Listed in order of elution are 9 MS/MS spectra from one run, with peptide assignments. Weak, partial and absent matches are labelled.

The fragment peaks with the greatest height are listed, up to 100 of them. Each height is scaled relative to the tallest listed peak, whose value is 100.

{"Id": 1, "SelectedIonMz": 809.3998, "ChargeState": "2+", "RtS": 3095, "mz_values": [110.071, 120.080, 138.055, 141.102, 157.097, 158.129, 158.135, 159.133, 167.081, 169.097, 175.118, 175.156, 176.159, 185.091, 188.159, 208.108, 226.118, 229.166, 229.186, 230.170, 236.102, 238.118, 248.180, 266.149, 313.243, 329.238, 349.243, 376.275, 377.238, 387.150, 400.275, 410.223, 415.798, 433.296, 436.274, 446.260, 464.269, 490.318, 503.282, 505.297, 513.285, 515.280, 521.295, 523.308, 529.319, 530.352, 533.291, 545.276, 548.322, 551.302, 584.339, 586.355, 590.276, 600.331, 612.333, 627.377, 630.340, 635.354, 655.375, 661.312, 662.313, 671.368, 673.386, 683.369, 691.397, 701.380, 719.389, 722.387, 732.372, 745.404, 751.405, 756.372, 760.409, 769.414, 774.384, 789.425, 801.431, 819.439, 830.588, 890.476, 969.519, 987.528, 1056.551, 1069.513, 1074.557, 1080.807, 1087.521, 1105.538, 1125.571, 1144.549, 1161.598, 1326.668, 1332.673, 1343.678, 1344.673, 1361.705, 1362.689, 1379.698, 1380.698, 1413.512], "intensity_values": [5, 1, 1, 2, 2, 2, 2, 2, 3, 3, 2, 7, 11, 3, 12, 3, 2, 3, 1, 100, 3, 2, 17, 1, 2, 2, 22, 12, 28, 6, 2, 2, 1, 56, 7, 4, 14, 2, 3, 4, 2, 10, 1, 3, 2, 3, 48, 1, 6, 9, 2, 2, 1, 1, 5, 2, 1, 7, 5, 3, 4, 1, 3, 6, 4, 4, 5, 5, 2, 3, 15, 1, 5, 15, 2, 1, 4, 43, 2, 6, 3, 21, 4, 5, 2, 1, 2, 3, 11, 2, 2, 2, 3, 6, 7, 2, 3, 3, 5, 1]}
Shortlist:
1. [TMT6plex]-FSS[Phospho]PAPSSDGK[TMT6plex] (confidence 98%)
Monoisotopic mass: 1616.7853 Da; Bonds covered: 10 of 10; Protein: PHD finger protein 12 (PHF12, Q96QT6)
Ions assigned:
120.080: immonium F
141.102: int PA-28
157.097: int PS-28
167.081: int PS-18
169.097: int PA
185.091: int PS
230.170: whole tag
266.149: int PAP
349.243: a1
376.275: y1
377.238: b1
387.150: int PSSD
410.223: y6^2+
433.296: y2
436.274: a2
446.260: b2-18
464.269: b2
533.291: b3-98
548.322: y3
630.340: b4-98
635.354: y4
701.380: b5-98
722.387: y5
760.409: precursor-98^2+
801.431: y6-18
819.439: y6
890.476: y7
969.519: y8-18
987.528: y8
1056.551: y9-98
1087.521: b9-98
1144.549: b10-98

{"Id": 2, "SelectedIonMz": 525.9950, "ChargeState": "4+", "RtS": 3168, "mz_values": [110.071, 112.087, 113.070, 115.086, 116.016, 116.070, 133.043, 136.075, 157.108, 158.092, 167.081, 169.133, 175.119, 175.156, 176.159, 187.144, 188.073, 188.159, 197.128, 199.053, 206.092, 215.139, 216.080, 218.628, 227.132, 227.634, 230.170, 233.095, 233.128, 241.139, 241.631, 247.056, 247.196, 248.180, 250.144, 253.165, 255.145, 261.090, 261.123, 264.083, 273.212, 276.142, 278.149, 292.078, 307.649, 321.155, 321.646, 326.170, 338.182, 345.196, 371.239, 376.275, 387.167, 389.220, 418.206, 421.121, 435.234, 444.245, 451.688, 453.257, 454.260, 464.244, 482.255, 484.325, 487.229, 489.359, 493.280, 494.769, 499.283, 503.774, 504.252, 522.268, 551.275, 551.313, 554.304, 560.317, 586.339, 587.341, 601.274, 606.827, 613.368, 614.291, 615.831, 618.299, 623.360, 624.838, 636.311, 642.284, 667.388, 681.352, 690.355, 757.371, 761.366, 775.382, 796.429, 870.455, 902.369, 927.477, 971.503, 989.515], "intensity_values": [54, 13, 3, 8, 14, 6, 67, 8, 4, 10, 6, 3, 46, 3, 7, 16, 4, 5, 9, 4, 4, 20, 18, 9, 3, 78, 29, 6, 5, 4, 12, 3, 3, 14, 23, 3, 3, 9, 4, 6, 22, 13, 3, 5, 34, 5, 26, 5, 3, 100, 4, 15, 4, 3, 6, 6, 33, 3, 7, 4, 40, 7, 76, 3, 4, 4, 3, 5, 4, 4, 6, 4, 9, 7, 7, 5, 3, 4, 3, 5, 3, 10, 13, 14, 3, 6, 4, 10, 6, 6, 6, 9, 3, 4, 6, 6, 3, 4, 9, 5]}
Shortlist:
1. [TMT6plex]-DHC[Carbamidomethyl]MEIT[Phospho]IRNSPYR (confidence 65%)
2. [TMT6plex]-DHC[Carbamidomethyl]MEITIRNS[Phospho]PYR (confidence 30%)
Protein: Cyclin-dependent kinase 11A (CDK11A, Q9UQ88)
Ions assigned under the best match:
110.071: immonium H
112.087: immonium R-17
133.043: immonium C(cam)
136.075: immonium Y
157.108: y1-18
158.092: y1-17
175.119: y1
230.170: whole tag
233.095: int ME-28
233.128: int PY-28
241.631: b2^2+
261.090: int ME
261.123: int PY
264.083: int C[Carbamidomethyl]M-28
292.078: int C[Carbamidomethyl]M
321.155: y2-17
321.646: b3^2+
338.182: y2
345.196: b1
387.167: b4^2+
418.206: y3-17
421.121: int C[Carbamidomethyl]ME
435.234: y3
444.245: y7-18^2+
451.688: b5^2+
454.260: a2
464.244: b2-18
482.255: b2
487.229: y11^3+
494.769: y8-98^2+
504.252: y4-18
522.268: y4
551.313: y9-98^2+
614.291: a3
615.831: y10-98^2+
618.299: y5-18
636.311: y5
642.284: b3
681.352: y11-98^2+
761.366: y12-98^2+
775.382: y6-17
902.369: b5

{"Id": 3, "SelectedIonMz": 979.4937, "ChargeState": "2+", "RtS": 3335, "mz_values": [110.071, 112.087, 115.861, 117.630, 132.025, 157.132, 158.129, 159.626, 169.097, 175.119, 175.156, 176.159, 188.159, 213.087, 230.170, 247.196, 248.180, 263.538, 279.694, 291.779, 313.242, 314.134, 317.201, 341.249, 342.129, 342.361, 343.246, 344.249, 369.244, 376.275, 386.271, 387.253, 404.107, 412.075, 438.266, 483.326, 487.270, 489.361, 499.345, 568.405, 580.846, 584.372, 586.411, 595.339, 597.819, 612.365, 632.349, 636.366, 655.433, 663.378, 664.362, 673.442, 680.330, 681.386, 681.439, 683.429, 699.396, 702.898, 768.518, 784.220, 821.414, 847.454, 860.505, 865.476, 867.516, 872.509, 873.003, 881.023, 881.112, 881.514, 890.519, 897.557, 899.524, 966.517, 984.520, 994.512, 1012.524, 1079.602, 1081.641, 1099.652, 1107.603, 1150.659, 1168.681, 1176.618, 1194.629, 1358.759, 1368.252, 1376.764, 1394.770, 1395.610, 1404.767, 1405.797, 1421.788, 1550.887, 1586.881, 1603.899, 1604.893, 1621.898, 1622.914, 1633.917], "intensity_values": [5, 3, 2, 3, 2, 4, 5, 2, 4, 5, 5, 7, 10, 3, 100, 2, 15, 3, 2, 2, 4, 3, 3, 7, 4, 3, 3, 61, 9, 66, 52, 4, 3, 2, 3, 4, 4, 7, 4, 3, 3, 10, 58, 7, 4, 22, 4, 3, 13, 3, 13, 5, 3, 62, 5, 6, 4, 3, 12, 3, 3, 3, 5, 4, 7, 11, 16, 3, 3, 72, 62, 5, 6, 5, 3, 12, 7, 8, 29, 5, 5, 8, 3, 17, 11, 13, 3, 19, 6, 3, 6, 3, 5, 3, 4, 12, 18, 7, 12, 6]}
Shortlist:
1. [TMT6plex]-RPES[Phospho]PSEIS[Phospho]PIK[TMT6plex] (confidence 70%)
2. [TMT6plex]-RPESPS[Phospho]EIS[Phospho]PIK[TMT6plex] (confidence 25%)
Protein: Wings apart-like protein homolog (WAPL, Q7Z5K2)
Ions assigned under the best match:
112.087: immonium R-17
230.170: whole tag
314.134: int PSE
376.275: y1
386.271: b1
483.326: b2
489.361: y2
584.372: a3
586.411: y3
595.339: b3-17
612.365: b3
655.433: y4-98
681.386: b4-98
768.518: y5-98
865.476: b6-98
897.557: y6-98
994.512: b7-98
1081.641: y8-98
1107.603: b8-98

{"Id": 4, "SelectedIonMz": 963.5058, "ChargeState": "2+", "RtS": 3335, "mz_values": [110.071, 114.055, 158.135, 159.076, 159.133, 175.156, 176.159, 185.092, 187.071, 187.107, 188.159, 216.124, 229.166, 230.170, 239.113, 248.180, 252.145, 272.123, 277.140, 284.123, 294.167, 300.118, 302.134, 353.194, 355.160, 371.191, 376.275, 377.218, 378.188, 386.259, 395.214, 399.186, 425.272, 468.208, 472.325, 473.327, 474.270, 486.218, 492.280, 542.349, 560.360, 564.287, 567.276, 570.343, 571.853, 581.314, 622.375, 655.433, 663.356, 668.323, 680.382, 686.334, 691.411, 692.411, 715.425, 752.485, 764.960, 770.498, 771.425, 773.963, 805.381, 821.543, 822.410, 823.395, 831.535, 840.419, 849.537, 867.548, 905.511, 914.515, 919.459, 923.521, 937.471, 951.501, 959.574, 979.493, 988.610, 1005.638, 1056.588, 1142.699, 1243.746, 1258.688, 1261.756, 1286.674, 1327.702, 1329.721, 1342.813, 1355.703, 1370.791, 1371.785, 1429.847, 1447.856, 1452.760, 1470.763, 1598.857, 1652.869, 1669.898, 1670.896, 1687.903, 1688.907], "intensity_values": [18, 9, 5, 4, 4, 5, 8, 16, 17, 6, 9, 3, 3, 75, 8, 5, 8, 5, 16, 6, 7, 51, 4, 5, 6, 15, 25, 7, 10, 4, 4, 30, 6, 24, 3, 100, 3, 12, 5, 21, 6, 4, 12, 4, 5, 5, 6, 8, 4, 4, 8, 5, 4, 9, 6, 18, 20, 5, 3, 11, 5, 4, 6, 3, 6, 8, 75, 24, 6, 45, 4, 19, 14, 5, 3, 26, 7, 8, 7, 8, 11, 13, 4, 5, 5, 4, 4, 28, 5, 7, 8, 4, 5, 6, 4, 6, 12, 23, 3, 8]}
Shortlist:
1. [Acetyl]-AADVSVTHRPPLS[Phospho]PK[TMT6plex] (confidence 99%)
Monoisotopic mass: 1924.9975 Da; Bonds covered: 11 of 14; Protein: Ribonucleoprotein PTB-binding 1 (RAVER1, Q8IY67)
Ions assigned:
110.071: immonium H
114.055: b1
159.076: int AD-28
185.092: b2
187.071: int AD
187.107: int VS
230.170: whole tag
239.113: int TH
272.123: a3
284.123: int DVS-18
294.167: int HR
300.118: b3
302.134: int DVS
371.191: a4
376.275: y1
395.214: int THR
399.186: b4
468.208: b5-18
473.327: y2
486.218: b5
542.349: y3-98
567.276: b6-18
571.853: y8-98^2+
622.375: y9-98^2+
655.433: y4-98
668.323: b7-18
686.334: b7
715.425: y11-98^2+
752.485: y5-98
764.960: y12-98^2+
805.381: b8-18
823.395: b8
849.537: y6-98
914.515: precursor-98^2+
951.501: a9
979.493: b9
1005.638: y7-98
1142.699: y8-98
1243.746: y9-98
1258.688: a12
1286.674: b12
1342.813: y10-98
1355.703: b13-98
1429.847: y11-98
1452.760: b14-98

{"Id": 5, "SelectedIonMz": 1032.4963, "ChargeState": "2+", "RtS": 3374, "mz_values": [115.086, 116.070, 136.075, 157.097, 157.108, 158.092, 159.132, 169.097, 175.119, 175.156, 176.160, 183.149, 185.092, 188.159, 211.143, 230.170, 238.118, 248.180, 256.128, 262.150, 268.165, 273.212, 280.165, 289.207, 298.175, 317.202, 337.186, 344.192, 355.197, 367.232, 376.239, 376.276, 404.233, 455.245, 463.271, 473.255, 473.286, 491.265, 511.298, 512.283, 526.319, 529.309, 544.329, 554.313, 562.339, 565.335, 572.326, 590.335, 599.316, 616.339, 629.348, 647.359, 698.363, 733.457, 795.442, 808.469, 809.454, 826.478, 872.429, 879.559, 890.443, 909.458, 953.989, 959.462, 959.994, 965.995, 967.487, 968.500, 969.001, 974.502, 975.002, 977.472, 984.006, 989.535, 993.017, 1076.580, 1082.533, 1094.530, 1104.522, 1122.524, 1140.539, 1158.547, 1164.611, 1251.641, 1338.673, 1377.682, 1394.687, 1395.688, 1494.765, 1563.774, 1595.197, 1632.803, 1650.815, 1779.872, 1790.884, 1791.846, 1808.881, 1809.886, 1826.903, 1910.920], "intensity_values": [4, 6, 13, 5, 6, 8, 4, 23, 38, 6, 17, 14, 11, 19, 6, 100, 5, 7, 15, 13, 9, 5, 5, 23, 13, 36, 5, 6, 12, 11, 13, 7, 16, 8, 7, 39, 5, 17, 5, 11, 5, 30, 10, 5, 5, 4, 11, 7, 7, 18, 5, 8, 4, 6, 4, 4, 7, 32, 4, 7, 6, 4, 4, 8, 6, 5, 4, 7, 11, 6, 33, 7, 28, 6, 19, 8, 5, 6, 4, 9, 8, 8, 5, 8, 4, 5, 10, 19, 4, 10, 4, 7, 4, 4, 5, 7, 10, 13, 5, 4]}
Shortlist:
1. [TMT6plex]-SSSVGS[Phospho]SSSYPISPAVSR (confidence 65%)
2. [TMT6plex]-SSSVGSS[Phospho]SSYPISPAVSR (confidence 15%)
3. [TMT6plex]-SSSVGSSS[Phospho]SYPISPAVSR (confidence 15%)
Protein: Plectin (PLEC, Q15149)
Ions assigned under the best match:
136.075: immonium Y
157.108: y1-18
158.092: y1-17
175.119: y1
230.170: whole tag
238.118: int SPA-18
256.128: int SPA
262.150: y2
268.165: int PAV
280.165: int PIS-18
289.207: a1
298.175: int PIS
317.202: b1
344.192: y3-17
355.197: int SPAV
376.239: a2
404.233: b2
463.271: a3
473.255: b3-18
491.265: b3
511.298: y5-18
512.283: y5-17
529.309: y5
562.339: a4
565.335: int PISPAV
572.326: b4-18
590.335: b4
599.316: y6-17
616.339: y6
629.348: b5-18
647.359: b5
808.469: y8-18
809.454: y8-17
826.478: y8
890.443: b8-98
977.472: b9-98
989.535: y9
1076.580: y10
1140.539: b10-98

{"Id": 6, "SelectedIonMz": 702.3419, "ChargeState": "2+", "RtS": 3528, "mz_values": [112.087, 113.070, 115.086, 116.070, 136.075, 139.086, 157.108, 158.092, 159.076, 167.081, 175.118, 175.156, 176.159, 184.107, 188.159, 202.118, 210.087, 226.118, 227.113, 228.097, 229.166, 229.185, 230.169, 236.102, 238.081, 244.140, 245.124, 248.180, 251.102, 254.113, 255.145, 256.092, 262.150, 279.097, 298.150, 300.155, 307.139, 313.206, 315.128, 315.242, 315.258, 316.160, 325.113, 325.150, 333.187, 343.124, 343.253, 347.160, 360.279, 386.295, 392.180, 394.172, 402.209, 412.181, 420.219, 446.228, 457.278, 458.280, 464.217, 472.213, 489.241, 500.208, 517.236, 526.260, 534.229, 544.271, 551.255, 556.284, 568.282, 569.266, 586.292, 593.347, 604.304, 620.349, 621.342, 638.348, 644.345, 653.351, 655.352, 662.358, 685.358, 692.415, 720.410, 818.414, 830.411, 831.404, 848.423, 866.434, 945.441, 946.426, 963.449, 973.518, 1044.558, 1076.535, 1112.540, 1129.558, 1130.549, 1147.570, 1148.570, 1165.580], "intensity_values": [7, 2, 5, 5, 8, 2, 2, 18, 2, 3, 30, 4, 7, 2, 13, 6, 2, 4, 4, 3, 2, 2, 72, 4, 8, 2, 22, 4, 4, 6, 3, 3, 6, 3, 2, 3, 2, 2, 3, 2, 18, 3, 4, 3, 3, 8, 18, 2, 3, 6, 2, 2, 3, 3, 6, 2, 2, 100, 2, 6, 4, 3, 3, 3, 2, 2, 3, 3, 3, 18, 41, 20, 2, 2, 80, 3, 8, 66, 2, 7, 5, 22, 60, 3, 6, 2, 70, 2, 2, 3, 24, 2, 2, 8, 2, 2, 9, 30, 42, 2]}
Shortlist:
1. [TMT6plex]-LDYVPS[Phospho]SASR (confidence 90%)
2. [TMT6plex]-LDYVPSS[Phospho]ASR (confidence 5%)
Monoisotopic mass: 1402.6697 Da; Bonds covered: 8 of 9; Protein: Protein FAM83H (FAM83H, Q6ZRV2)
Ions assigned under the best match:
112.087: immonium R-17
136.075: immonium Y
157.108: y1-18
158.092: y1-17
159.076: int SA
175.118: y1
230.169: whole tag
244.140: y2-18
245.124: y2-17
251.102: int DY-28
262.150: y2
279.097: int DY
315.258: a1
316.160: y3-17
333.187: y3
343.253: b1
402.209: y4-18
420.219: y4
458.280: b2
489.241: y5-98
586.292: y6-98
593.347: a3
621.342: b3
653.351: precursor-98^2+
685.358: y7-98
692.415: a4
720.410: b4
848.423: y8-98
963.449: y9-98
973.518: b7-98
1044.558: b8-98

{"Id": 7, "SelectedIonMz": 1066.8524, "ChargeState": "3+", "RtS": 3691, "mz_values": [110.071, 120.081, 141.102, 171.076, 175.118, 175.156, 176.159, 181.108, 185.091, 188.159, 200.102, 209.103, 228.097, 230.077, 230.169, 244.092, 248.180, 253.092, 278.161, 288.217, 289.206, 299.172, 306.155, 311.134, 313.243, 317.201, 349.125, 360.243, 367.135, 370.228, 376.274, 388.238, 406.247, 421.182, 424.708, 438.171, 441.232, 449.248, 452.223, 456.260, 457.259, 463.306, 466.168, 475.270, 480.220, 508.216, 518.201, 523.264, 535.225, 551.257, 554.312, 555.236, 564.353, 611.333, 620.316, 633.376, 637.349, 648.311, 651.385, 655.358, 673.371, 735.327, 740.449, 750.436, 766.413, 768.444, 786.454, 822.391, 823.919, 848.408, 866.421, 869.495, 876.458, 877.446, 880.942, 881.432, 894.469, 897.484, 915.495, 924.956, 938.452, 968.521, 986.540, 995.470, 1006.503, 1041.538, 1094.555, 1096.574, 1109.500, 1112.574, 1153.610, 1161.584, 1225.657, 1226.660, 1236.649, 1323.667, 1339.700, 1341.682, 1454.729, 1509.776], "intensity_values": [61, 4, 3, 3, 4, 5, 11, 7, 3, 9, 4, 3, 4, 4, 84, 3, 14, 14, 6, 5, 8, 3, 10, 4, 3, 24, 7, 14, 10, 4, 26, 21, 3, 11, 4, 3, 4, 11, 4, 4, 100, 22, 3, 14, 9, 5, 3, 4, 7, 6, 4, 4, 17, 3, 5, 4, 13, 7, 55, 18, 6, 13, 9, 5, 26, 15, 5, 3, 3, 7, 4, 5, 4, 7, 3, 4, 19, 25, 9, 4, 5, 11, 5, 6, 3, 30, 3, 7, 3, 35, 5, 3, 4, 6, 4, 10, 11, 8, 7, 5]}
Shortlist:
1. [TMT6plex]-SAS[Phospho]PTIEAQGTSPAHDNIAFQDSTSK[TMT6plex] (confidence 95%)
Monoisotopic mass: 3197.5284 Da; Bonds covered: 16 of 25; Protein: Inositol 1,4,5-triphosphate receptor associated 2 (IRAG2, Q12912)
Ions assigned:
110.071: immonium H
120.081: immonium F
181.108: int AH-28
185.091: int SP
200.102: int AQ
209.103: int AH
230.077: int DN
230.169: whole tag
244.092: int QD
253.092: int HD
289.206: a1
299.172: int NIA
306.155: int PAH
317.201: b1
360.243: a2
367.135: int HDN
370.228: b2-18
376.274: y1
388.238: b2
421.182: int PAHD
438.171: int AHDN
441.232: int PTIE
457.259: b3-98
463.306: y2
480.220: int HDNI
535.225: int PAHDN
554.312: b4-98
555.236: b3
564.353: y3
633.376: y4-18
648.311: int PAHDNI
651.385: y4
655.358: b5-98
735.327: b5-18
766.413: y5
768.444: b6-98
823.919: b15-98^2+
848.408: b6-18
866.421: b6
876.458: y6-18
877.446: y6-17
881.432: b16-98^2+
894.469: y6
897.484: b7-98
938.452: b17-98^2+
968.521: b8-98
995.470: b7
1041.538: y7
1094.555: y8-18
1096.574: b9-98
1112.574: y8
1153.610: b10-98
1225.657: y9
1339.700: y10
1341.682: b12-98
1454.729: y11
1509.776: b14-98

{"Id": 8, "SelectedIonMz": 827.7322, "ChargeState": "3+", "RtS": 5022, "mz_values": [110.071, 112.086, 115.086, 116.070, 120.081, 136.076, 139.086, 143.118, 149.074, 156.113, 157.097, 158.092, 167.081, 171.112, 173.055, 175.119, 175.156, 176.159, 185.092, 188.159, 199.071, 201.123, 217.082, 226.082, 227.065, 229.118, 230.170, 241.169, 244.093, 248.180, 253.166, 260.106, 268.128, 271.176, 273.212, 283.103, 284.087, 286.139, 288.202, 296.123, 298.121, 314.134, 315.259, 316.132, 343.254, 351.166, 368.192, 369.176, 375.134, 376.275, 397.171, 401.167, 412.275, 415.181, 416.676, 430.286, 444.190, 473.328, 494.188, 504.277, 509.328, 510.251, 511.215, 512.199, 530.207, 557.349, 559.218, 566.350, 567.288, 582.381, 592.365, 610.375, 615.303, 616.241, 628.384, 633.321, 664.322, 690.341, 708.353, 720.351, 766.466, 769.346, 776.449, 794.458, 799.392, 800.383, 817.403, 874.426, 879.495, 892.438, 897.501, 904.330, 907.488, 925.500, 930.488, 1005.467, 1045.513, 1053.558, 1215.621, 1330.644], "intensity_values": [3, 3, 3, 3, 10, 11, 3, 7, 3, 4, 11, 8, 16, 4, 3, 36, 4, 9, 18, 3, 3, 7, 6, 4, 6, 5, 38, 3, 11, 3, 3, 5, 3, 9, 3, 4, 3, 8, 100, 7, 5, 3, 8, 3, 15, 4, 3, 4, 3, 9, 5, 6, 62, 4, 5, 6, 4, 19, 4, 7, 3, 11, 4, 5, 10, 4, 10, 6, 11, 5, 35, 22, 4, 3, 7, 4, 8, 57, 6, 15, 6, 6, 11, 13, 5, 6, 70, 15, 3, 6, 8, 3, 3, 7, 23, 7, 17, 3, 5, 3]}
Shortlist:
1. [TMT6plex]-LS[Phospho]PTPSMQDGLDLPSETDLR (confidence 98%)
Monoisotopic mass: 2480.1709 Da; Bonds covered: 14 of 19; Protein: Cyclin-L1 (CCNL1, Q9UK58)
Ions assigned:
112.086: immonium R-17
143.118: int GL-28
157.097: int PS-28
158.092: y1-17
167.081: int PS-18
171.112: int GL
173.055: int DG
175.119: y1
185.092: int PS
199.071: int SE-18
201.123: int LD-28
217.082: int SE
229.118: int LD
230.170: whole tag
244.093: int QD
260.106: int MQ
268.128: int TPS-18
271.176: y2-17
286.139: int TPS
288.202: y2
296.123: int PSE-18
298.121: int PSM-18
314.134: int PSE
315.259: a1
316.132: int PSM
343.254: b1
375.134: int MQD
401.167: int DGLD
412.275: b2-98
415.181: int PSET
444.190: int PSMQ
504.277: y4
509.328: b3-98
510.251: b2
530.207: int PSETD
559.218: int PSMQD
610.375: b4-98
615.303: y5-18
616.241: int PSMQDG
633.321: y5
690.341: b4-18
708.353: b4
720.351: y6
794.458: b6-98
799.392: y7-18
800.383: y7-17
817.403: y7
874.426: b6-18
892.438: b6
925.500: b7-98
930.488: y8
1005.467: b7-18
1045.513: y9
1053.558: b8-98
1215.621: y11
1330.644: y12

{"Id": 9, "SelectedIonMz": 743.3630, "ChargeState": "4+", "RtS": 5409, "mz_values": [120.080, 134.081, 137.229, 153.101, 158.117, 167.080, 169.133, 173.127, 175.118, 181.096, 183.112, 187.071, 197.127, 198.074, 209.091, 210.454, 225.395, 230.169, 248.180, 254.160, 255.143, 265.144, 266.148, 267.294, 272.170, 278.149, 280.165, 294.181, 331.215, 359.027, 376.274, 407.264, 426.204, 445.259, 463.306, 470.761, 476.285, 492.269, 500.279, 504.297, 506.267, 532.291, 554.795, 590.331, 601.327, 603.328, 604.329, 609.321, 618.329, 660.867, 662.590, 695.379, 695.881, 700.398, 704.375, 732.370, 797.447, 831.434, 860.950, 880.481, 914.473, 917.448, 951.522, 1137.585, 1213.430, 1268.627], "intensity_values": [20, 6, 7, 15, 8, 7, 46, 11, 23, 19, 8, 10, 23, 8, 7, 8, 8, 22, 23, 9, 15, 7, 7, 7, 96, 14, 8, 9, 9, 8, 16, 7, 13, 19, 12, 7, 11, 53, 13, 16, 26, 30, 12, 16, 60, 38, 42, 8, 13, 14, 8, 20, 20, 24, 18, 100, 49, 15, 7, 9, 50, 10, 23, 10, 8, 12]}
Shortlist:
1. [TMT6plex]-TNSAEVT[Phospho]PPVLSVMGEAT[Phospho]PVSIEPR (confidence 90%)
Monoisotopic mass: 2969.4061 Da; Bonds covered: 11 of 24; Protein: Mitotic deacetylase-associated SANT domain protein (MIDEAS, Q6PJG2)
Ions assigned:
169.133: int PV-28
175.118: y1
187.071: int GE
197.127: int PV
230.169: whole tag
254.160: y2-18
255.143: y2-17
272.170: y2
294.181: int PPV
331.215: b1
407.264: int PPVL
445.259: b2
504.297: a3
532.291: b3
601.327: y5
603.328: b4
700.398: y6
704.375: a5
732.370: b5
797.447: y7
831.434: b6
880.481: y8-98
914.473: b7-98
951.522: y9-98
1137.585: y11-98
1268.627: y12-98

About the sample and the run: Biological source: Homo sapiens. Enzymatic digestion was performed using trypsin. The instrument in this experiment was Q Exactive.